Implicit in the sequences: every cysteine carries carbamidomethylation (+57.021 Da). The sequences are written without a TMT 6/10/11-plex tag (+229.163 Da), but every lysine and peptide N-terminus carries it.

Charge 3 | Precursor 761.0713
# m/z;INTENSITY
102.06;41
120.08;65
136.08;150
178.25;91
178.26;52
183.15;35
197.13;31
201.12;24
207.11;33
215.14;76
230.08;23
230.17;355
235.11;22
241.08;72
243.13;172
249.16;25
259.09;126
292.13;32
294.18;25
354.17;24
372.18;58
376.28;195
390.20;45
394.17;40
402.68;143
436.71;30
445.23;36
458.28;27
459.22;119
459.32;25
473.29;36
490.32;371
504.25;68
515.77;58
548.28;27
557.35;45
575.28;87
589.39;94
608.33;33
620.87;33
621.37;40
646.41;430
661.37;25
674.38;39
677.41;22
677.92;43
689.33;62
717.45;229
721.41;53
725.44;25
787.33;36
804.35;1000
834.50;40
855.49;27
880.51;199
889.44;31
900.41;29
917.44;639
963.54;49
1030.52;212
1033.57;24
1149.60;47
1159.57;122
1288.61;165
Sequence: CNANDILEEIYAGVNK (confidence 0.99)
Molecular formula: C93[13C]8H163N23[15N]2O32S | Mass error: +4.2 ppm | Share of listed intensity explained: 80% | Organism: Desulfitobacterium hafniense | Stretches of unproven order: none
Labelled peaks:
imm(E) 102.06
imm(Y) 136.08
internal-YA-CO 207.11
internal-LE-CO 215.14
internal-ND 230.08
tag ion 230.17
internal-YA 235.11
internal-EE-H2O 241.08
internal-LE 243.13
internal-EE 259.09
internal-YAG 292.13
internal-LEE-H2O 354.17
internal-LEE 372.18
y1 376.28
b1 390.20
y2-NH3 473.29
y2 490.32
b2 504.25
b3 575.28
y3 589.39
y4 646.41
y10-NH3²⁺ 674.38
b4 689.33
y5 717.45
b5-NH3 787.33
b5 804.35
y6 880.51
a6 889.44
b6-NH3 900.41
b6 917.44
b7 1030.52
b8 1159.57
b9 1288.61

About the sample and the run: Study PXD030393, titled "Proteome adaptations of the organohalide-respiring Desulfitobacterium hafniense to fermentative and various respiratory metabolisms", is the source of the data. The sample was prepared from Desulfitobacterium hafniense DCB-2. Experimental condition: strain: DCB-2; material: cells; extract: OFF-Gel peptide fraction; fraction: 01. Digest: trypsin. Instrument: Orbitrap Fusion Lumos (fragmentation by HCD).